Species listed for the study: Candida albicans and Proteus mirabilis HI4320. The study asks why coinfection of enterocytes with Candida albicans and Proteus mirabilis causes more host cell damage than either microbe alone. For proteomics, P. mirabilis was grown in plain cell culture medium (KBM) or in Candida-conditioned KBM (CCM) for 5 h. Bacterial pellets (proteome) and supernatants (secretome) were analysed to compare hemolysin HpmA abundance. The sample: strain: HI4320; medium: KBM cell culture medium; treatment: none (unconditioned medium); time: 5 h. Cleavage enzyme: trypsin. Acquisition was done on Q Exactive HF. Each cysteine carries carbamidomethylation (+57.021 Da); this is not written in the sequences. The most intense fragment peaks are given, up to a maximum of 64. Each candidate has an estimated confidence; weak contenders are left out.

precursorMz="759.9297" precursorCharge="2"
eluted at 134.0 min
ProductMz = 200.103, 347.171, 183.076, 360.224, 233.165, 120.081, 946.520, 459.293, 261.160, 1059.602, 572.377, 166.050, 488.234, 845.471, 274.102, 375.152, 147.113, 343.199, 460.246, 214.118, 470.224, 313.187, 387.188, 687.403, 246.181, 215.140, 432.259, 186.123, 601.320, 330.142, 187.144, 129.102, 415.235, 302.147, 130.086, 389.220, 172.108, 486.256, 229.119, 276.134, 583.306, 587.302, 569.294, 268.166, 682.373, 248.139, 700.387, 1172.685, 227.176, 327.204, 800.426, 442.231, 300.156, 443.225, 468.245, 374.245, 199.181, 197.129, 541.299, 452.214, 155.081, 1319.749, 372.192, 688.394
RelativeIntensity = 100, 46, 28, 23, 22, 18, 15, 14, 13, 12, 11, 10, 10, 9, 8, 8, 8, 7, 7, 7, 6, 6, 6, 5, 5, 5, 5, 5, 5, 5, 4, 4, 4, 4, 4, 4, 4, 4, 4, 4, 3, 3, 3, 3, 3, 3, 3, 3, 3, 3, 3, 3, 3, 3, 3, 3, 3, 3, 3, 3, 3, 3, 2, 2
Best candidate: AQFILTSADLVNVK
P(correct): 0.99
Molecular formula: C69H115N17O21; Intensity explained: 83%; Bonds covered: 11 of 13; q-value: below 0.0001; Species: Proteus mirabilis
What each peak is: [(147.11, "y1"), (246.18, "y2"), (360.22, "y3"), (459.29, "y4"), (572.38, "y5"), (687.40, "y6"), (845.47, "y8"), (946.52, "y9"), (1059.60, "y10"), (1172.69, "y11"), (1319.75, "y12"), (200.10, "b2"), (347.17, "b3"), (129.10, "y1-H2O"), (130.09, "y1-NH3"), (343.20, "y3-NH3"), (183.08, "b2-NH3"), (330.14, "b3-NH3"), (443.23, "b4-NH3"), (172.11, "a2"), (186.12, "internal VN-CO"), (187.14, "internal LT-CO"), (197.13, "internal LT-H2O"), (199.18, "internal IL-CO"), (214.12, "internal VN"), (215.14, "internal LT"), (227.18, "internal IL"), (229.12, "internal DL"), (233.17, "internal FI-CO"), (248.14, "internal QF-CO"), (261.16, "internal FI"), (274.10, "internal SAD"), (276.13, "internal QF"), (300.16, "internal ADL"), (313.19, "internal VNV"), (327.20, "internal LVN"), (374.25, "internal FIL"), (375.15, "internal TSAD"), (387.19, "internal SADL"), (389.22, "internal QFI"), (442.23, "internal DLVN"), (120.08, "imm. F")]